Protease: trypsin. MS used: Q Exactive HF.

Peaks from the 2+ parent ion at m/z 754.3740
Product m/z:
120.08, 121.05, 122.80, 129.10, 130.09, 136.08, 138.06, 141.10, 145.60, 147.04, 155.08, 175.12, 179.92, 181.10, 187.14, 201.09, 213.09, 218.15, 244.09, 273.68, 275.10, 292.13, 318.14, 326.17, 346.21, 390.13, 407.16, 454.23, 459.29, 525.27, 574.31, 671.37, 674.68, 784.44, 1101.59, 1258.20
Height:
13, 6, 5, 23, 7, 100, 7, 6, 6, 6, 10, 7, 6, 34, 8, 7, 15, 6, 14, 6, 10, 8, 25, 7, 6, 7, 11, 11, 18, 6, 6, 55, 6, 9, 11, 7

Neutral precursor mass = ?
1506.733 Da [(m/z − 1.00728) × 2].

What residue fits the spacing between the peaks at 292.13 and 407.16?
The gap amounts to 115.03; the matching residue is aspartate (D) at residue mass 115.03.

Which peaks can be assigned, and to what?
218.15: y2; 346.21: y3; 459.29: y4; 574.31: y5; 671.37: y6; 1101.59: y10; 292.13: b2; 407.16: b3; 129.10: y1-H2O; 130.09: y1-NH3; 275.10: b2-NH3; 390.13: b3-NH3; 155.08: internal-PG; 213.09: internal-DP; 244.09: internal-QD; 318.14: internal-PGY; 454.23: internal-PDLQ; 525.27: internal-PDLQA; 136.08: imm Y

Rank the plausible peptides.
1) YQDPGYIPDLQAK	0.99

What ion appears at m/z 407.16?
The signal at m/z 407.16 is annotated b3: the first 3 residues (YQD), charge 1+.

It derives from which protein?
DNA topoisomerase 2-associated protein pat1 (IFM46972_01474, A0A8H3N660, Aspergillus udagawae), residues 156 to 168 (shared; other genes: 5).

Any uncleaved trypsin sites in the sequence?
None were missed.

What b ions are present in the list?
b2 and b3.